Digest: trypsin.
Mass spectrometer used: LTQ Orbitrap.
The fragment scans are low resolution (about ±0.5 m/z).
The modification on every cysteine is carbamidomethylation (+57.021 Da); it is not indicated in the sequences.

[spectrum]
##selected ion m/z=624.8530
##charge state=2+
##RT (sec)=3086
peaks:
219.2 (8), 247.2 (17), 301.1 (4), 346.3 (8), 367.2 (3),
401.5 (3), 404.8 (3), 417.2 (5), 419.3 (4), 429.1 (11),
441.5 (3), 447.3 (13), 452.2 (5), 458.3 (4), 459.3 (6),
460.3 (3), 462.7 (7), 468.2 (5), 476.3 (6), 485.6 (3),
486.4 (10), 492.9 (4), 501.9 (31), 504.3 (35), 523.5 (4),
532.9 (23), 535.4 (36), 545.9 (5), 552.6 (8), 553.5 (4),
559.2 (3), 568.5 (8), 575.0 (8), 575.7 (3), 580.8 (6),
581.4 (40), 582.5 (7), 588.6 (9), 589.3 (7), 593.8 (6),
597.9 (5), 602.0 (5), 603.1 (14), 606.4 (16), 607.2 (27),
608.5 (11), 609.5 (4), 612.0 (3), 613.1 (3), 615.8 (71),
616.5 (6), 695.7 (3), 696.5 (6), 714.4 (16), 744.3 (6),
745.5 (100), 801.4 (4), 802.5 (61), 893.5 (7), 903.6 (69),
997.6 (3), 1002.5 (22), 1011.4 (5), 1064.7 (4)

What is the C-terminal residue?
R (arginine).

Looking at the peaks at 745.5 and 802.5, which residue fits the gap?
The gap comes to 57.0. The residue that fits is glycine (G), residue mass 57.0.

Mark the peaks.
y3 367.2, y5 535.4, y7 745.5, y8 802.5, y9 903.6, y9^2 452.2, y10 1002.5, y10^2 501.9, b2 247.2, b3 346.3, b4 447.3, b5 504.3, b7 714.4, b4-H2O 429.1, b5-H2O 486.4, b7-H2O 696.5, a2 219.2, a4 419.3, a5 476.3, p-H2O^2 615.8

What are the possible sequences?
VFVTGPLPAEGR[Label:13C(6)]
Confidence: very strong
Not ruled out: none found